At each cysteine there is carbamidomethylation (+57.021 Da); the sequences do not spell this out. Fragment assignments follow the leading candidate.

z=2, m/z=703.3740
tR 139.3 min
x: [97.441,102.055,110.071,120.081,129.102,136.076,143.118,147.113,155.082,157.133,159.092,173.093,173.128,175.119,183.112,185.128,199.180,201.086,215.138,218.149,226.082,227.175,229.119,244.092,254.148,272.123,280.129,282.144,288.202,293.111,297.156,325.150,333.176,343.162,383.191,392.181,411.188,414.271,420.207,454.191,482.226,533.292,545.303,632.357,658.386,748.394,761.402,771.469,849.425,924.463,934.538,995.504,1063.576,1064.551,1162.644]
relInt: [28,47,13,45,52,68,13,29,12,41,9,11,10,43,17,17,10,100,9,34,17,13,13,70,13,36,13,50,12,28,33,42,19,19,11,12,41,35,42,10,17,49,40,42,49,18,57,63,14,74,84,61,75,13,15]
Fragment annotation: y1 175.119; y2 288.202; y4 545.303; y5 658.386; y6 771.469; y7 934.538; y8 1063.576; y9 1162.644; b2 244.092; b3 343.162; b2-H2O 226.082; b3-H2O 325.150; b4-H2O 454.191; a1 102.055; internal-VEY 392.181; imm. Y 136.076
Peptide: ENVEYLIQELR (0.90)
Modifications: none; Explained intensity: 37%; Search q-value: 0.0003; Source protein: Vacuolar protein sorting-associated protein 45 (Vps45, P97390); Position in protein: 77-87; Species: Mus musculus; Precursor neutral mass: 1404.733 Da; Residues the ladder does not order: E1-N2, Q8-E9

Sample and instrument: The biological material was derived from Mus musculus. Conditions of this sample: material: whole brain lysate immunoprecipitate; treatment: anti-Gαo IP, GDP; dose: 100 µM nucleotide; extract: gel plug in-gel tryptic digest. Peptides were produced with trypsin as the protease. Recorded on Q Exactive Plus.